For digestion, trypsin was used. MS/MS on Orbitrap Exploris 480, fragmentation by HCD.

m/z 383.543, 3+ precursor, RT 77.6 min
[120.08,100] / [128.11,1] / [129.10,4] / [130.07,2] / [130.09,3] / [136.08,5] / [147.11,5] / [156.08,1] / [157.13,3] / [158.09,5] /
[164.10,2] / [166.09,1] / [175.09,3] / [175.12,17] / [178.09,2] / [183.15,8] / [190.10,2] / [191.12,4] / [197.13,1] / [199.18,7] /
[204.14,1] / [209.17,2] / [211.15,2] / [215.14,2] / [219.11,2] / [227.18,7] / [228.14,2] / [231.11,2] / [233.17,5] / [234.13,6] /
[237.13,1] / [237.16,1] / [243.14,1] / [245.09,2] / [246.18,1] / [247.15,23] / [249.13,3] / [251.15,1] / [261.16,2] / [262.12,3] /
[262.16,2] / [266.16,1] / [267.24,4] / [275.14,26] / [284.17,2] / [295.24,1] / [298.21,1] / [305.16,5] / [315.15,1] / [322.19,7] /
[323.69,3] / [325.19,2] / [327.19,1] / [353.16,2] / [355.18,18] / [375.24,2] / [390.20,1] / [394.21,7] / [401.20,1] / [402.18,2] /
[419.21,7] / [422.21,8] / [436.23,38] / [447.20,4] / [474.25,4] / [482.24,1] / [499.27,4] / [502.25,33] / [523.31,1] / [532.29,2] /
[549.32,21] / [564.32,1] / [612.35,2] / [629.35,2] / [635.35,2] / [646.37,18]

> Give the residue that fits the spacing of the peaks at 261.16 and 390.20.
Difference 129.04, in line with glutamate (E) (residue mass 129.04).

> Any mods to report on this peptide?
No modifications to list.

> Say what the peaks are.
147.11 [y(1) +K], 284.17 [y(2) +H], 499.27 [y(4) +TN], 612.35 [y(5) +L], 261.16 [b(2) +FI], 390.20 [b(3) +E], 129.10 [y(1)-H2O], 130.09 [y(1)-NH3], 266.16 [y(2)-H2O], 482.24 [y(4)-NH3], 233.17 [a(2)], 353.16 [int TNH], 120.08 [imm(F)]

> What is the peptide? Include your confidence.
FIEFLTNHK (0.99)

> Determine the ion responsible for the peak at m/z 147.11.
The identity of the m/z 147.11 peak is y(1): the last residue (K), charge 1+.